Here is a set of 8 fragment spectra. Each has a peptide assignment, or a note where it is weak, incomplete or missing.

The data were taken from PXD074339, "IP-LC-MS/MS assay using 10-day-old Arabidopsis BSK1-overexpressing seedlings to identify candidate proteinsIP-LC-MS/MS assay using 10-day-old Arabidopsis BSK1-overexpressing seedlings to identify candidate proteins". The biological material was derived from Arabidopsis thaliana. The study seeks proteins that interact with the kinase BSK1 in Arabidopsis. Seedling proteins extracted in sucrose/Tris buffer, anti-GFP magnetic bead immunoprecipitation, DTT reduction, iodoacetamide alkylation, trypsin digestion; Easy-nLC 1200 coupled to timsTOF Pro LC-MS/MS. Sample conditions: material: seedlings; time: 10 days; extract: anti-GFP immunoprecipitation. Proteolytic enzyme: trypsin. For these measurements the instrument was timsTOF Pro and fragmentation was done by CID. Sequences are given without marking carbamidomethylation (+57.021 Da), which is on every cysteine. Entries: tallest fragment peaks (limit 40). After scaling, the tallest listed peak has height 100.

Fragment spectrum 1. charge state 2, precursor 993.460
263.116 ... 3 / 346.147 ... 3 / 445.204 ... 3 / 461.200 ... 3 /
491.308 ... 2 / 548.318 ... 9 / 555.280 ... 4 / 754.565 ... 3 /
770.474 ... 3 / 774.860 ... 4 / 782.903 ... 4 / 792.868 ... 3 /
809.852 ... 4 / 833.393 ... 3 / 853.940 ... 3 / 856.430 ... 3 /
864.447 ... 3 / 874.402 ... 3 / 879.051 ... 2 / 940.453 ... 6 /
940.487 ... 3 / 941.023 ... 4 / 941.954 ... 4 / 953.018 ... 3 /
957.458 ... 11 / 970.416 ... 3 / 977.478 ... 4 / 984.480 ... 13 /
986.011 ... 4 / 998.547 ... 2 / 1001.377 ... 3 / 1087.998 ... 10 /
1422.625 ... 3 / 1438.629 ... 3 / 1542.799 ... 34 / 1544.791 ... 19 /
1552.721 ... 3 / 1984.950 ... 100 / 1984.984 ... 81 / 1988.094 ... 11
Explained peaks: 957.458 -> y8, 548.318 -> b5, 874.402 -> y15-H2O²⁺, 1438.629 -> y12
Top candidate: GYTLLCASYPTSDCHIK
Assignment confidence: about even

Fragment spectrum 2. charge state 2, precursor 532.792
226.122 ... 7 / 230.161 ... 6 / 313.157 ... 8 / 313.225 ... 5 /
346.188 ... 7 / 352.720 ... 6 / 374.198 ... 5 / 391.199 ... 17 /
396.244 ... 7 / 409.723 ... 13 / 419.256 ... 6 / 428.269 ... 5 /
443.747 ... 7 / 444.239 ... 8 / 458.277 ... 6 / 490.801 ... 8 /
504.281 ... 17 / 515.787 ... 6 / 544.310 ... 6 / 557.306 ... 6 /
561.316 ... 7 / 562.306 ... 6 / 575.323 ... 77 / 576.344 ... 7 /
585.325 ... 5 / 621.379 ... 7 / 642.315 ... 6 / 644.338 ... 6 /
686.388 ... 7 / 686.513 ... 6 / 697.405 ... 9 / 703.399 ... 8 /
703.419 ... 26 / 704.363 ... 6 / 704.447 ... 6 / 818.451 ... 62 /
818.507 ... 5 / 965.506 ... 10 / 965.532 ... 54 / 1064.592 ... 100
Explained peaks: 1064.592 -> p, 575.323 -> y5, 818.451 -> y7, 703.419 -> y6, 391.199 -> y3, 504.281 -> y4, 409.723 -> y7²⁺, 965.506 -> y8, 686.388 -> y6-NH3, 561.316 -> b5, 557.306 -> y5-H2O, 313.225 -> int(KAI)
Top candidate: VFDKAIESR
Assignment confidence: almost certain
Modified residues: none

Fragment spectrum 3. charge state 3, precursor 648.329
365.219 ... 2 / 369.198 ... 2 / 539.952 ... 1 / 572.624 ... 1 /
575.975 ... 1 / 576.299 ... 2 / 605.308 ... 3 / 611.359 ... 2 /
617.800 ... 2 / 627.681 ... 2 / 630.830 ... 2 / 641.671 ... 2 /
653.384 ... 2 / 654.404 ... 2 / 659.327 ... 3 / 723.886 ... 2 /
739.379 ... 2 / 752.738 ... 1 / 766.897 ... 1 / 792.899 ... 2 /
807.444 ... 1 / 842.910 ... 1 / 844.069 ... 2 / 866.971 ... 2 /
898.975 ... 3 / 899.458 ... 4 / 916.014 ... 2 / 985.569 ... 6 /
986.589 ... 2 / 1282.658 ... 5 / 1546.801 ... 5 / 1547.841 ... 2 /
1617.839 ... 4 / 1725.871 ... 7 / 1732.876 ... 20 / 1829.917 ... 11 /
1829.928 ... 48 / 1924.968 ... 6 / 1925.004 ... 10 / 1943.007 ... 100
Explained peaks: 1943.007 -> p, 1732.876 -> y15, 1829.917 -> y16, 1725.871 -> b15, 985.569 -> y8, 1546.801 -> y13, 1617.839 -> y14, 659.327 -> y11²⁺, 630.830 -> y10²⁺, 365.219 -> y3, 539.952 -> y14³⁺
Top candidate: LPDATKGCDHLRDVFAK
Assignment confidence: almost certain
Modified residues: only the fixed ones

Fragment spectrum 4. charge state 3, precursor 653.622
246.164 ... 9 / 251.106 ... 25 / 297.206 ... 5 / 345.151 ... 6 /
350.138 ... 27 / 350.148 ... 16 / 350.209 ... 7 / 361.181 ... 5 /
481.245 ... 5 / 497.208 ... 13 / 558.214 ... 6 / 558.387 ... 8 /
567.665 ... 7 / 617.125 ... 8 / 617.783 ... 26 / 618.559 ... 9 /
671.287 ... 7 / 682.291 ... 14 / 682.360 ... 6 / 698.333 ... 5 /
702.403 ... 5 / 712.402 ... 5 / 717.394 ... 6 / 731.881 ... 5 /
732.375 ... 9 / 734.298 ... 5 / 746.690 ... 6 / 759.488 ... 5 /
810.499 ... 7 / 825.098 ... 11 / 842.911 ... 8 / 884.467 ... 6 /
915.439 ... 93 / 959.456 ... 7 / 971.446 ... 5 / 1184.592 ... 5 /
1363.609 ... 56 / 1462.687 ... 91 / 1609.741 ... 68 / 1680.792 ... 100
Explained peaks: 1680.792 -> y15, 915.439 -> y8, 1462.687 -> y13, 1609.741 -> y14, 1363.609 -> y12, 350.138 -> b3, 617.783 -> y11²⁺, 251.106 -> a2, 497.208 -> b4, 361.181 -> y3
Top candidate: DYAFVEFGDPRDADDAR
Assignment confidence: highly likely
Modified residues: none

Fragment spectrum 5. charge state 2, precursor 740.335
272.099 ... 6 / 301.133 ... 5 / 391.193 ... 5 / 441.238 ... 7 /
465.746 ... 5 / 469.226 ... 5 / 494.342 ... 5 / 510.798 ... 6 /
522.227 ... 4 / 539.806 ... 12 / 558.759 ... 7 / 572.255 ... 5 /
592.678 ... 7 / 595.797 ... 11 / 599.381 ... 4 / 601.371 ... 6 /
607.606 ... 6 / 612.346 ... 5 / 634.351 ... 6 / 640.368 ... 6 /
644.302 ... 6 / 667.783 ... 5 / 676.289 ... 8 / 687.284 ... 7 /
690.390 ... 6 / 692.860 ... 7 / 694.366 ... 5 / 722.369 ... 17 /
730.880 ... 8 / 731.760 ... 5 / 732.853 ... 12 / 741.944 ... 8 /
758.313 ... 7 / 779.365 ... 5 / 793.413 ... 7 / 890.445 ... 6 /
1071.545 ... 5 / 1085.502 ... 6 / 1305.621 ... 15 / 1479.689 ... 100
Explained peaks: 1479.689 -> p, 722.369 -> y5, 1305.621 -> y10, 595.797 -> y9²⁺, 758.313 -> b7, 793.413 -> y6, 687.284 -> b6, 644.302 -> y10-H2O²⁺, 465.746 -> y7²⁺
Top candidate: SSDPYHAFYQHK
Assignment confidence: highly likely
Modified residues: none

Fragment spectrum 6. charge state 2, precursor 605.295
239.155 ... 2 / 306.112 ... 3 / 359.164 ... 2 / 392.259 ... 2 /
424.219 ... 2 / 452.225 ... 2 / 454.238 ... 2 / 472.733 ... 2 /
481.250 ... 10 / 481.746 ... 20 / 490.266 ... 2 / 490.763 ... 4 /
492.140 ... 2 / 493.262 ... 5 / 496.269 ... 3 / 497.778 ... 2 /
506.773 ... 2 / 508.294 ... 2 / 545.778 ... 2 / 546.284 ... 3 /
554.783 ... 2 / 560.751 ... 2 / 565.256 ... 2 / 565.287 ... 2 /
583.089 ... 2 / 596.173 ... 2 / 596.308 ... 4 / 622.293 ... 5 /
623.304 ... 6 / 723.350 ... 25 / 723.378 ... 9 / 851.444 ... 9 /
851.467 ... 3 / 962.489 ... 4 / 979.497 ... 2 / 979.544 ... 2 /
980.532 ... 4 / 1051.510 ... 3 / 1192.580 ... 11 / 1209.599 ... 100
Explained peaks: 1209.599 -> p, 723.350 -> y6, 481.746 -> y8-NH3²⁺, 481.250 -> y8-H2O²⁺, 851.444 -> y7, 622.293 -> y5, 493.262 -> y4, 962.489 -> y8-NH3, 546.284 -> y9-H2O²⁺ 13C, 545.778 -> y9-H2O²⁺, 979.497 -> y8, 359.164 -> b3, 554.783 -> y9²⁺, 452.225 -> b8-H2O²⁺
Top candidate: TEQKTEGFNR
Assignment confidence: almost certain
Modified residues: none

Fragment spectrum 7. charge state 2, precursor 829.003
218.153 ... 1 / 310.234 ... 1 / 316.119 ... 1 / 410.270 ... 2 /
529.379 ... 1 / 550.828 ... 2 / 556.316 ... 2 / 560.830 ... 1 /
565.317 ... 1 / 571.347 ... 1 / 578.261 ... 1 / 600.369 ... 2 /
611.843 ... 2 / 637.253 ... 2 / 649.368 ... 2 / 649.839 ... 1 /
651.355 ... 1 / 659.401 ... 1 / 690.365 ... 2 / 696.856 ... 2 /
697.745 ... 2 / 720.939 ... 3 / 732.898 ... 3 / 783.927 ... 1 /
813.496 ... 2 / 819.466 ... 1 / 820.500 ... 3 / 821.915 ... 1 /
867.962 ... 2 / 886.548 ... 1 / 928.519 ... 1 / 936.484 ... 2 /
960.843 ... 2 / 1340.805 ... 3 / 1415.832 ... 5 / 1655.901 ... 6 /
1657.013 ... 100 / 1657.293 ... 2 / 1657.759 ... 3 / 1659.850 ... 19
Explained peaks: 1657.013 -> p, 1415.832 -> y14, 820.500 -> p-NH3²⁺, 1340.805 -> b13, 813.496 -> b8, 556.316 -> b11-NH3²⁺, 218.153 -> y2, 928.519 -> b9, 529.379 -> y5
Top candidate: KLTGGKLDDVTVIVAK
Assignment confidence: highly likely
Modified residues: none

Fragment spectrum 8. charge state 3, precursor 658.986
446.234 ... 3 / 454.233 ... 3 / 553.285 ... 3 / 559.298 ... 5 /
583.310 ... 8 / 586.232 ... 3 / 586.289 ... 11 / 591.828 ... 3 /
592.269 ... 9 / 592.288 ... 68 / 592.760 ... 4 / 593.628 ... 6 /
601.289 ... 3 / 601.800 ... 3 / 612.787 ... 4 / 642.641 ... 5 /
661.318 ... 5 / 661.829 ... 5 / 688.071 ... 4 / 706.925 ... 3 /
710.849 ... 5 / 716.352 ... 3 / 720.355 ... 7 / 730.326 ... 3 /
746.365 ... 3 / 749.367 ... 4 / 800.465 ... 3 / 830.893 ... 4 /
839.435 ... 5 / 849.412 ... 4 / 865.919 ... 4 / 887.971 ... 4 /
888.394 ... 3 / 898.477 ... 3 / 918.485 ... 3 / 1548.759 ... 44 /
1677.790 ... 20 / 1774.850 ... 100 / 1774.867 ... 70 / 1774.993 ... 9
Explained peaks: 1774.850 -> y16, 592.288 -> y16³⁺, 1548.759 -> y14, 1677.790 -> y15, 583.310 -> y5, 720.355 -> y6, 710.849 -> y12²⁺, 661.318 -> y11²⁺, 830.893 -> y15-NH3²⁺, 849.412 -> y7, 446.234 -> y4, 746.365 -> y13²⁺, 454.233 -> int(PEGAV)
Top candidate: SIPEGAVVCNVEHHVGDR
Assignment confidence: almost certain
Modified residues: only the fixed ones